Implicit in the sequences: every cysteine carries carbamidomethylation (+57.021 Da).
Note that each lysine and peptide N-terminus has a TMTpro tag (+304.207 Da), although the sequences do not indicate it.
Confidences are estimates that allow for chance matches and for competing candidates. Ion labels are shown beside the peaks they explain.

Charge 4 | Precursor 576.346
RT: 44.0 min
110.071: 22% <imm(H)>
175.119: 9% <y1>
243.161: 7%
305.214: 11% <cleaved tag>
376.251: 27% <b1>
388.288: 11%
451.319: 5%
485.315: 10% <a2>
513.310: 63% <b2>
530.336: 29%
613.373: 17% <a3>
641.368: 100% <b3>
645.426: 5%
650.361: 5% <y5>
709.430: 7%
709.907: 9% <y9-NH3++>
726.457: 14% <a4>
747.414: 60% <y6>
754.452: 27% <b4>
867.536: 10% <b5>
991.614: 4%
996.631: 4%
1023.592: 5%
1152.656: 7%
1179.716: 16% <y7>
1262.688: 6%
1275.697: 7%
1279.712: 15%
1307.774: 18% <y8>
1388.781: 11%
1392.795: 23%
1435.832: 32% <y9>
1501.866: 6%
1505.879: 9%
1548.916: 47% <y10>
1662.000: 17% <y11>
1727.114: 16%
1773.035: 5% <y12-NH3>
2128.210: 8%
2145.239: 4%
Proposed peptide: AHQILQQKPAQYLR
ID confidence: 99%
Elemental formula: C92[13C]14H174N26[15N]4O26 | Bonds covered: 10 of 13 | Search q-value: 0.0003 | Organism: Rattus norvegicus | Precursor neutral mass: 2301.355 Da | Residues the ladder does not order: A10-L13

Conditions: The sample was prepared from Rattus norvegicus. Digested with trypsin. The spectra were recorded on Q Exactive HF.